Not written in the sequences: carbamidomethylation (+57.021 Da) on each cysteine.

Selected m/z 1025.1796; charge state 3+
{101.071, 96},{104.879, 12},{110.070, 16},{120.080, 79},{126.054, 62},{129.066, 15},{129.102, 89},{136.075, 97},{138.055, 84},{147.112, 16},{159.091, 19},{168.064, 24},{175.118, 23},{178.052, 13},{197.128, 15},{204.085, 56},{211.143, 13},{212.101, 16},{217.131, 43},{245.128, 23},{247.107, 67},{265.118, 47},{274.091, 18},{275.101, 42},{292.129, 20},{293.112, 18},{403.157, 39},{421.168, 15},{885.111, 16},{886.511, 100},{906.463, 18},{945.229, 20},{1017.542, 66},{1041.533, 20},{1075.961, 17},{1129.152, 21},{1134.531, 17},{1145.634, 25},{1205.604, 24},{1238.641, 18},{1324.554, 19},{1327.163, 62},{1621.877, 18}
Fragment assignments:
  175.118 y1
  886.511 y7
  1017.542 y8
  1145.634 y9
  1621.877 y13
  1327.163 y22(2+)
  885.111 y22(3+)
  293.112 b2
  421.168 b3
  275.101 b2-18
  403.157 b3-18
  1134.531 b19-17(2+)
  265.118 a2
  211.143 internal LP
  217.131 internal PF-28
  245.128 internal PF
  292.129 internal YQ
  101.071 Imm-Q
  120.080 Imm-F
  136.075 Imm-Y
Putative peptide: EYQPFSLQCEAVYEALKMPYQILPR, very likely, 90%
PTMs: only the fixed ones
Calculated monoisotopic mass: 3072.5089 Da
Cleavages seen: 7 of 24
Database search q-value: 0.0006
Organism: Mus musculus
Order taken from the database: E1-Y2, P4-V12, Y13-L16, P19-P24

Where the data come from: The specimen is from Mus musculus. Proteomic profiling of small extracellular vesicles secreted by maturing osteoclasts differentiated from the mouse RAW264.7 cell line with RANKL and M-CSF. A single run of the vesicle fraction was analyzed to catalogue vesicle proteins. The sample: strain: RAW264.7; material: small extracellular vesicles from maturing osteoclasts; treatment: RANKL 100 ng/mL and M-CSF 10 ng/mL; medium: alpha-MEM with 10% FBS; extract: 100,000 g pellet, tryptic digest. Protease used: trypsin. Acquired on Q Exactive.